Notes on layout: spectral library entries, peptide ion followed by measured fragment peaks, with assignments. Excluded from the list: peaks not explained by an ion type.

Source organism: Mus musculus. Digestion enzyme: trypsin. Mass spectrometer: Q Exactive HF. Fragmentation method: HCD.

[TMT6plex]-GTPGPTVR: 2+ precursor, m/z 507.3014
155.081	11	PG internal
158.092	23	y1-NH3
171.113	10	TP-CO internal
175.119	94	y1
181.097	10	TP-H2O internal
199.108	7	TP internal
230.170	34	tag ion
257.161	12	y2-NH3
259.196	8	a1
274.187	9	y2
287.191	22	b1
353.182	10	TPGP internal
360.244	29	a2
388.239	54	b2
452.250	9	PGPTV internal
455.261	13	y4-NH3
472.287	4	y4
485.287	9	b3
512.282	7	y5-NH3
514.318	9	a4
524.303	4	b4-H2O
529.309	8	y5
542.313	100	b4
609.335	20	y6-NH3
626.362	39	y6
712.419	16	a6
722.404	16	b6-H2O
740.413	25	b6
Conf.: very high

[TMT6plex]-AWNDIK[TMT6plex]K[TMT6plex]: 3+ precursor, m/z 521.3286
159.092	16	imm W
230.170	100	tag ion
273.212	18	a1
301.207	27	b1
376.275	21	y1
416.156	6	WND internal
423.812	17	y3^2+
459.292	4	a2
487.287	9	b2
573.334	2	a3
601.330	5	b3
631.387	3	y6^2+
716.357	40	b4
733.534	3	y2
829.441	7	b5
846.619	3	y3
Conf.: very high

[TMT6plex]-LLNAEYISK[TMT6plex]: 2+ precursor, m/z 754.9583
136.076	6	imm Y
186.087	5	NA internal
201.087	1	AE internal
228.134	2	LN internal
230.170	100	tag ion
299.171	2	LNA internal
315.130	4	NAE internal
315.259	28	a1
343.254	38	b1
364.150	1	AEY internal
376.275	12	y1
428.344	4	a2
456.338	17	b2
463.308	24	y2
478.194	3	NAEY internal
542.386	4	a3
570.381	23	b3
576.391	11	y3
613.425	4	a4
641.418	10	b4
739.455	13	y4
742.466	5	a5
770.461	24	b5
850.486	2	y5-H2O
868.498	6	y5
905.529	3	a6
933.525	12	b6
939.530	2	y6
1018.612	2	a7
1046.606	5	b7
1053.577	5	y7
1133.640	1	b8
1166.659	5	y8
Conf.: very high

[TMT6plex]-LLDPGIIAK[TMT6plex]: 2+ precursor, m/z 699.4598
155.081	10	PG internal
213.087	2	DP internal
230.170	100	tag ion
268.165	14	PGI internal
270.108	3	DPG internal
315.259	27	a1
343.254	46	b1
376.275	26	y1
381.249	5	PGII internal
383.192	5	LDPG internal
428.343	6	a2
447.313	31	y2
452.287	1	PGIIA internal
456.338	16	b2
560.397	16	y3
571.365	82	b3
673.481	4	y4
725.439	10	b5
730.503	6	y5
810.528	6	y6-NH3
827.556	48	y6
838.523	6	b6
942.581	3	y7
951.608	3	b7
1055.661	2	y8
Conf.: very high

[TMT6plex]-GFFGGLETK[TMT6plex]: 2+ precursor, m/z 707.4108
120.081	18	imm F
228.134	2	GGL internal
230.170	100	tag ion
259.197	6	a1
287.191	21	b1
376.275	19	y1
406.265	16	a2
434.259	19	b2
477.324	17	y2
553.334	9	a3
581.329	13	b3
606.366	10	y3
638.350	7	b4
695.371	20	b5
719.451	4	y4
776.472	7	y5
780.460	7	a6
808.456	4	b6
833.491	6	y6
937.496	8	b7
980.561	3	y7
Conf.: very high